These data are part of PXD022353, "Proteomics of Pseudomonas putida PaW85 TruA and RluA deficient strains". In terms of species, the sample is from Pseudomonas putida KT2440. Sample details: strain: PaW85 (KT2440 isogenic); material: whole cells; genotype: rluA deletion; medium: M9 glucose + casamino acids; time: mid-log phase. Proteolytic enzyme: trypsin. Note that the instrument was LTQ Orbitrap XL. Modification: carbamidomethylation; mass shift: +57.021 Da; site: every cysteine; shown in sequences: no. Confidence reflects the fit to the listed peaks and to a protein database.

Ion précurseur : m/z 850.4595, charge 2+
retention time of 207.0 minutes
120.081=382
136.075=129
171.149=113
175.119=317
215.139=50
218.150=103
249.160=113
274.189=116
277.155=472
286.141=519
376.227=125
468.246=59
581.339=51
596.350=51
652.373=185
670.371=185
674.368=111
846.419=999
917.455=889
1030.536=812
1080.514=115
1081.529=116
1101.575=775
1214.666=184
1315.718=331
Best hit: ADVVTLALAGDIDEVAK [very strong, 99%]
Calculated monoisotopic mass: 1698.9040 Da
Share of listed intensity explained: 72%
Bond coverage: 9 of 16
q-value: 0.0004
Protein's organism: Pseudomonas putida
Annotated peaks: internal TL 215.139 | y2 218.150 | b3 286.141 | b5-18 468.246 | b6-18 581.339 | b7-18 652.373 | b7 670.371 | y6 674.368 | y8 846.419 | y9 917.455 | y10 1030.536 | y11 1101.575 | y12 1214.666 | y13 1315.718